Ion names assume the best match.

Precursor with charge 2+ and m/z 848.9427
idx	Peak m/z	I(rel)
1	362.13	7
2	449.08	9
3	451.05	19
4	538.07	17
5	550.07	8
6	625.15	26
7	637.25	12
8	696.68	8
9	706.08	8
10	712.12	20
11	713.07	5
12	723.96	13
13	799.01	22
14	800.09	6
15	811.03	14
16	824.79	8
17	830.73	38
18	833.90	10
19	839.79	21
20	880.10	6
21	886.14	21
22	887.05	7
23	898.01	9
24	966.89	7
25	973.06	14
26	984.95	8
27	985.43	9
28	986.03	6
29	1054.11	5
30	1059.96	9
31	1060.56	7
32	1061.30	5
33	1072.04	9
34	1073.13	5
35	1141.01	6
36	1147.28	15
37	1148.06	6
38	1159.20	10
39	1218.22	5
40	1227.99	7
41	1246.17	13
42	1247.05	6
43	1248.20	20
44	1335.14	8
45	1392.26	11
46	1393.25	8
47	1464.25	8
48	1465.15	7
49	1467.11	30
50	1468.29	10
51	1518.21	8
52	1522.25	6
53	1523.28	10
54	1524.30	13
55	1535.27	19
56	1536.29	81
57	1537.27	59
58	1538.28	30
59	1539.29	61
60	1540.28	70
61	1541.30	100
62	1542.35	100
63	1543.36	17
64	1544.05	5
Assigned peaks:
y1: 451.05
y2: 538.07
y3: 625.15
y4: 712.12
y5: 799.01
y6: 886.14
y7: 973.06
y9: 1147.28
y10: 1248.20
b1: 362.13
b2: 449.08
b3: 550.07
b4: 637.25
b5: 723.96
b6: 811.03
b7: 898.01
b9: 1072.04
b10: 1159.20
b11: 1246.17
b5-H2O: 706.08
b7-H2O: 880.10
b9-H2O: 1054.11
a11: 1218.22
precursor-H2O++: 839.79
y4 isotope: 713.07
y5 isotope: 800.09
y6 isotope: 887.05
b9 isotope: 1073.13
b11 isotope: 1247.05
Call: [TMTpro]-GSTSSSSSSSSK[TMTpro]
Match confidence: 99%
Mods: a TMTpro tag on the N-terminus and a TMTpro tag on K12 | Chemical formula: C55[13C]14H119N15[15N]4O29 | Precursor mass error: -3.8 ppm | Matched intensity: 31% | Measured neutral mass: 1695.871 Da

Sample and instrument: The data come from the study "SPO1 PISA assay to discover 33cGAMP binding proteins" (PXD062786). The sample derives from Bacillus phage SPO1. Recorded for this sample: material: phage-infected cell lysate; extract: soluble protein after heat treatment (PISA); multiplexed conditions: buffer control, 3′3′-cGAMP 200 µM, 3′3′-cGG 200 µM; heat gradient 48–58 °C. Protease for the digest: trypsin. The fragmentation method was CID, and the measurements were made on Orbitrap Eclipse. Expect fragment mass errors of up to 0.5 m/z.